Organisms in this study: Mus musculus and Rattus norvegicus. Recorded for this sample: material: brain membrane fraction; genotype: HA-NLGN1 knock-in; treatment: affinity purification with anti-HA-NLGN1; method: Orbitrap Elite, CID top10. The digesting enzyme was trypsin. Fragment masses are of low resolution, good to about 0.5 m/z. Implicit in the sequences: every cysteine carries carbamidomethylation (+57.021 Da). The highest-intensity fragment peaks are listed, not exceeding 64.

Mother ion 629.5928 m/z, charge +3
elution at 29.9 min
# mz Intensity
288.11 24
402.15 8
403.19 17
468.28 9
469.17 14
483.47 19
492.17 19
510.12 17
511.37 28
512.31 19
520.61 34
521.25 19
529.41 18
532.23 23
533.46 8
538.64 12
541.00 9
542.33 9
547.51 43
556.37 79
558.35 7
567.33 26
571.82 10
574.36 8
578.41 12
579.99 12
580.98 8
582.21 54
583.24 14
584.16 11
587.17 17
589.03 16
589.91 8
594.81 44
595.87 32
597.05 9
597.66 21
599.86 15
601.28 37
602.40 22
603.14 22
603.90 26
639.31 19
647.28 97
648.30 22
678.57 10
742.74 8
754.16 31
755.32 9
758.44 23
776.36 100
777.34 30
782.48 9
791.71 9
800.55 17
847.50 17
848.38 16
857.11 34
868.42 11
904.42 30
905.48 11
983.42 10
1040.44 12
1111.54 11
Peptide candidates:
1) HTDDLGDNDGAEDEDIR | 0.99
Formula: C73H111N23O36 | Monoisotopic mass: 1885.7562 Da | Bonds covered: 13 of 16 | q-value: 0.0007 | Protein's organism: Mus musculus | Measured neutral mass: 1885.757 Da | Order taken from the database: H1-D4
Explained peaks: 288.11 is y2, 403.19 is y3, 469.17 is b4, 492.17 is b9²⁺, 510.12 is y9²⁺, 520.61 is b10²⁺, 532.23 is y4, 556.37 is b11²⁺, 558.35 is y10-H2O²⁺, 567.33 is y10²⁺, 582.21 is b5, 583.24 is b5 isotope, 639.31 is b6, 647.28 is y5, 648.30 is y5 isotope, 678.57 is b13²⁺, 742.74 is b14²⁺, 754.16 is b7, 755.32 is b7 isotope, 776.36 is y6, 777.34 is y6 isotope, 800.55 is b15²⁺, 847.50 is y7, 857.11 is b16²⁺, 868.42 is b8, 904.42 is y8, 905.48 is y8 isotope, 983.42 is b9, 1040.44 is b10, 1111.54 is b11